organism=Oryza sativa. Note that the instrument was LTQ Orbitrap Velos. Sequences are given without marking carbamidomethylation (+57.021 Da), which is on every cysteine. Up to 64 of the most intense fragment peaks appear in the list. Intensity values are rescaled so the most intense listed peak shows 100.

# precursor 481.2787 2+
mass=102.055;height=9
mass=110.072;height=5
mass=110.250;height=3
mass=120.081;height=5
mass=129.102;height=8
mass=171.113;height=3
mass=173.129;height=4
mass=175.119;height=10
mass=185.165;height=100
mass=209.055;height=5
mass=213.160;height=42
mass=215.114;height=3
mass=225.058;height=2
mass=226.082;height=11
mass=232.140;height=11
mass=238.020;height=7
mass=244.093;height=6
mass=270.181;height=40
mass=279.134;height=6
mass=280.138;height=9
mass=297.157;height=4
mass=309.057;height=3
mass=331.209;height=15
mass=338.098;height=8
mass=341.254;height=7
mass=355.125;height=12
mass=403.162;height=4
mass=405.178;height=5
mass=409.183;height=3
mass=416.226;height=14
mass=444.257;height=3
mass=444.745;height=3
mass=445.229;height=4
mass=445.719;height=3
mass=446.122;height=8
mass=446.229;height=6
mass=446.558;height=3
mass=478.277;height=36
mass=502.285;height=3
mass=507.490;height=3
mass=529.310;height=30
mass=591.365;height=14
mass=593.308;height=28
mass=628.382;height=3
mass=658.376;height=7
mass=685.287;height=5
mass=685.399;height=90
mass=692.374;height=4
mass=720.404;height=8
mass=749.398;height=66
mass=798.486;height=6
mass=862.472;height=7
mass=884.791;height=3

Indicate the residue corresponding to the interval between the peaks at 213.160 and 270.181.
Taking the difference yields 57.021, in agreement with glycine (G), residue mass 57.021.

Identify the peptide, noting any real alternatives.
VLGVLAM[Oxidation]SR
Confidence: confident, 99%
Not ruled out: none in contention

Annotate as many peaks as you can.
mz,ion
185.165,a2
685.399,y7-CH4SO
749.398,y7
213.160,b2
270.181,b3
529.310,y5-CH4SO
593.308,y5
416.226,y4-CH4SO
175.119,y1
862.472,y8
798.486,y8-CH4SO
297.157,y5^2+
692.374,y6
409.183,y3
628.382,y6-CH4SO
171.113,int(LG)

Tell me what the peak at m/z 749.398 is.
m/z: 749.398 | Ion: y7 | Description: the last 7 residues (GVLAMSR), charge 1+

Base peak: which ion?
m/z 185.165 is due to a2, that is, the first 2 residues (VL), charge 1+, minus CO.

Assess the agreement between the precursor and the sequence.
Calculated m/z: 481.2786; error: +0.2 ppm.

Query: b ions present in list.
b2 and b3.